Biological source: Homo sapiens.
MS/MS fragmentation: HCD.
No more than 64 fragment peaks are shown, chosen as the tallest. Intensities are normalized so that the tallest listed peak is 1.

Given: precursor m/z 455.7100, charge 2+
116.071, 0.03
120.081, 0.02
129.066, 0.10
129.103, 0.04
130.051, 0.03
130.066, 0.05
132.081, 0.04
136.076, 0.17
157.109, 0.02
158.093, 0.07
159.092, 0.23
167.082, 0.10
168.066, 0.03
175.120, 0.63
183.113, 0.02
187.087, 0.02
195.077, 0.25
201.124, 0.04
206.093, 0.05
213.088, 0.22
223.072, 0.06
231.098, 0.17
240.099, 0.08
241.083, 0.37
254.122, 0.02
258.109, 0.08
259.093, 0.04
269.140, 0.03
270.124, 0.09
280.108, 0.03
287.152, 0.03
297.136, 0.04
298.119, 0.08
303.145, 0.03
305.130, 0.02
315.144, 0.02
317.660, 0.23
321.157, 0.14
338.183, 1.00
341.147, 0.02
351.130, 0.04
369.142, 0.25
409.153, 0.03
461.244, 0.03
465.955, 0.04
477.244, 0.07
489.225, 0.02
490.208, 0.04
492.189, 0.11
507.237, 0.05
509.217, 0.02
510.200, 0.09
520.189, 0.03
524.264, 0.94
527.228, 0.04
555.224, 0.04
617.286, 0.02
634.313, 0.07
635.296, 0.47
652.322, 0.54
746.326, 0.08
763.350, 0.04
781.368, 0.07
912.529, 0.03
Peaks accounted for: 175.120 = y1 | 338.183 = y2 | 524.264 = y3 | 652.322 = y4 | 781.368 = y5 | 259.093 = b2 | 157.109 = y1-H2O | 158.093 = y1-NH3 | 321.157 = y2-NH3 | 507.237 = y3-NH3 | 634.313 = y4-H2O | 635.296 = y4-NH3 | 763.350 = y5-H2O | 241.083 = b2-H2O | 369.142 = b3-H2O | 555.224 = b4-H2O | 231.098 = a2 | 240.099 = EQ-H2O internal | 258.109 = EQ internal | 287.152 = QW-CO internal | 315.144 = QW internal | 136.076 = imm(Y) | 159.092 = imm(W)
Peptide matches:
* EEQWYR: high, 99%
Elemental formula: C41H55N11O13; Calculated monoisotopic mass: 909.3981 Da; Precursor error: +8.1 ppm; Explained intensity: 70%; Bonds covered: 5 of 5; Protein match: Beta-glucuronidase (GUSB, P08236); Protein's organism: Homo sapiens